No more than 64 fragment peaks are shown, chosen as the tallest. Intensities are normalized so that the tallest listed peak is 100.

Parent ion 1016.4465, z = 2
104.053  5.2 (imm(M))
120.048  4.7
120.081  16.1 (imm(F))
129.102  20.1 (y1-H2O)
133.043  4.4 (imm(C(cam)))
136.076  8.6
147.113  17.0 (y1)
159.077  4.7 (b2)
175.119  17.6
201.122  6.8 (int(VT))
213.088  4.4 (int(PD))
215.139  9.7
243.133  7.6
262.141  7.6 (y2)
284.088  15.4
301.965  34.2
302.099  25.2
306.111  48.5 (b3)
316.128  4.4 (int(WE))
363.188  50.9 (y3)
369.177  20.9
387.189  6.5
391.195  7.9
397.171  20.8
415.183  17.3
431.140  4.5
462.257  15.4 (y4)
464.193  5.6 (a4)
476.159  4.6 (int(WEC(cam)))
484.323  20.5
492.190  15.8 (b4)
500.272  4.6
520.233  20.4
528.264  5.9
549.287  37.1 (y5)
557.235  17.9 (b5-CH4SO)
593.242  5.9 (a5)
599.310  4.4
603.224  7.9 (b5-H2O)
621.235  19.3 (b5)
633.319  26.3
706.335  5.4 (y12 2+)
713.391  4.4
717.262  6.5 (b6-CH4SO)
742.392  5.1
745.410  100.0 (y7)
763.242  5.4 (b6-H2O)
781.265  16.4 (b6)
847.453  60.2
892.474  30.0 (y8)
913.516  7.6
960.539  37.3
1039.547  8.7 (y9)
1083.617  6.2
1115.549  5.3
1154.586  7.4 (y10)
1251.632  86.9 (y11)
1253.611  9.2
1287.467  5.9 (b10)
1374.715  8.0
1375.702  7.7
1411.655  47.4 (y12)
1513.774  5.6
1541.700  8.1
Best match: TGM(ox)WEC(cam)PDFFPVSVTDK
Conf.: 0.99
Precursor error: +1.5 ppm; Intensity explained: 59%; Cleavages seen: 14 of 16; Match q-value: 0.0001; Residues the ladder does not order: T1-G2, P11-V12

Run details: Sample origin: Arabidopsis thaliana. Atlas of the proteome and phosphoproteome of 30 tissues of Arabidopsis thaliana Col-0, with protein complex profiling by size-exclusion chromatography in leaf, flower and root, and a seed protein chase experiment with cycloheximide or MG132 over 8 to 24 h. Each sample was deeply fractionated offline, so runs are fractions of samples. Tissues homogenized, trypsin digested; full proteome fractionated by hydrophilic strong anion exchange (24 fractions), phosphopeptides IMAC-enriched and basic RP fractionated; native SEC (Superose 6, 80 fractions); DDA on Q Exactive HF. Experimental condition: strain: Columbia-0; genotype: wild type. Proteins were proteolysed with trypsin. Acquisition details: instrument Q Exactive HF, fragmentation HCD.